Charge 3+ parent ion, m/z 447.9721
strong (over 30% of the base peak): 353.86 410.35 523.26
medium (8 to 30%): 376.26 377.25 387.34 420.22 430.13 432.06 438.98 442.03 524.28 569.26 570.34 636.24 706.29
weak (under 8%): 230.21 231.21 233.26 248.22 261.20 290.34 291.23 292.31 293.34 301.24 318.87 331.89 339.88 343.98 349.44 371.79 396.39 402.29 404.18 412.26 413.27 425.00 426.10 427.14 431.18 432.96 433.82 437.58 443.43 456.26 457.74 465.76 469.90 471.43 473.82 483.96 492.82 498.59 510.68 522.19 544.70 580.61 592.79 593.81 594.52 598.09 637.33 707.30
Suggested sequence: (+229.16)-ILLHLFK(+229.16)
Match probability: 0.99
Not ruled out: n/a
Mods: a TMT 6/10/11-plex tag on the N-terminus and a TMT 6/10/11-plex tag on K7
Precursor error: -0.4 ppm
Matched intensity: 66%
Protein: Mediator of RNA polymerase II transcription subunit 12 (Med12, A2AGH6)
Protein's organism: Mus musculus
Measured neutral mass: 1340.894 Da
Assigned peaks: 353.86 -> b4^2, 376.26 -> y1, 387.34 -> y4^2, 410.35 -> b5^2, 442.03 -> p-H2O^3, 523.26 -> y2, 524.28 -> y2 iso1, 569.26 -> b3, 570.34 -> b3 iso1, 636.24 -> y3, 637.33 -> y3 iso1, 706.29 -> b4, 707.30 -> b4 iso1

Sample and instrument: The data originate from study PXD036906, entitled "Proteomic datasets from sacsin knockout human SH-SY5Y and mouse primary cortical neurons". The specimen is from Mus musculus. Peptides were generated by digestion with trypsin. Fragmentation was done with CID. Fragment tolerance: 0.5 m/z.